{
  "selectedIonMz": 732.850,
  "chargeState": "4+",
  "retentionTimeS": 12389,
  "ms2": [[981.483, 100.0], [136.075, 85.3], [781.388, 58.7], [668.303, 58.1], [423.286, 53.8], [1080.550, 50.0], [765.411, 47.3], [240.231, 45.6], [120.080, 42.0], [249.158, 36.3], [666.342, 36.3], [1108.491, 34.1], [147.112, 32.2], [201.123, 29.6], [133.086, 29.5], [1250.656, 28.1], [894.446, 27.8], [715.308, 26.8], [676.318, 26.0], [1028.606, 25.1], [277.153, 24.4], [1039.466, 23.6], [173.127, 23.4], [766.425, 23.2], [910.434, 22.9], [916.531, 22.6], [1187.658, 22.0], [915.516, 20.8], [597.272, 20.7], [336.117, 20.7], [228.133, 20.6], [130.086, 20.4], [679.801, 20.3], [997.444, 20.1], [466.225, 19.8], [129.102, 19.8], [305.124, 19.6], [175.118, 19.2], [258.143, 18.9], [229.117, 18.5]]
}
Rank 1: MPDGPVALEESYSAVMGIVSEVEQYVK as its M+1 isotope
Match probability: 90%
Competing matches: -
Modified residues: none
Calculated mass: 2926.3980 Da
Explained intensity: 58%
Residues the ladder does not order: M1-V6, S11-M16, G17-I18, E23-V26
Annotated peaks: 981.483 (y8+); 136.075 (Y immonium); 781.388 (b8+); 668.303 (b7+); 1080.550 (y9+); 765.411 (y6+); 666.342 (y5+); 1108.491 (b11-H2O+); 147.112 (y1+); 201.123 (int. EV-CO); 1250.656 (y11+); 894.446 (y7+); 1039.466 (b10+); 910.434 (b9+); 597.272 (b6+); 130.086 (y1-NH3+); 466.225 (int. PDGPV); 129.102 (y1-H2O+); 258.143 (int. SAV); 229.117 (int. EV)

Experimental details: Sample organism: Homo sapiens. The sample: run type: fraction series; strain: HEK293; material: cells; dose: 1 mg peptide; fraction: 01. Enzyme used for proteolysis: trypsin. Fragmentation method: HCD.